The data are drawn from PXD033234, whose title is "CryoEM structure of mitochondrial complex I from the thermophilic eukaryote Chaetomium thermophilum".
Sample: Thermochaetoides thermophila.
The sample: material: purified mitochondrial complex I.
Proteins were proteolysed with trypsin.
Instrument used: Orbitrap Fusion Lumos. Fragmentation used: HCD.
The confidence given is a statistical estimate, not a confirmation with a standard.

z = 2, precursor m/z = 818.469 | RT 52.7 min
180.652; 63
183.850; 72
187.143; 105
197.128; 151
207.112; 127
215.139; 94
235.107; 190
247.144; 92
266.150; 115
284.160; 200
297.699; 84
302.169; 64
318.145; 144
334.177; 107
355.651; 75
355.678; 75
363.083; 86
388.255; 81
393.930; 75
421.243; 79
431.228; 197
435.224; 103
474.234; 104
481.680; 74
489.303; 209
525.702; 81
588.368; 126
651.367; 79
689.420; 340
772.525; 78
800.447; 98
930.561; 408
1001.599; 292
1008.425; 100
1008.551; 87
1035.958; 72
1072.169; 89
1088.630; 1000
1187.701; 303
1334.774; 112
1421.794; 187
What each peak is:
- 388.255: y4
- 489.303: y5
- 588.368: y6
- 689.420: y7
- 930.561: y9
- 1001.599: y10
- 1088.630: y11
- 1187.701: y12
- 1334.774: y13
- 1421.794: y14
- 215.139: b2
- 302.169: b3
- 800.447: y8-17
- 197.128: b2-18
- 284.160: b3-18
- 431.228: b4-18
- 187.143: a2
- 207.112: internal SF-28
- 235.107: internal SF
- 247.144: internal FV
- 334.177: internal SFV
- 435.224: internal TSFV
Assignment: LTSFVSALQTVTGALK (prob. 0.99)
Modified residues: none; Theoretical neutral mass: 1634.9243 Da; Backbone bonds with an ion: 10 of 15; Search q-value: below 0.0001; From protein: Putative cell wall protein (CTHT_0063570, G0SEF6); Location: 164-179; Species: Chaetomium thermophilum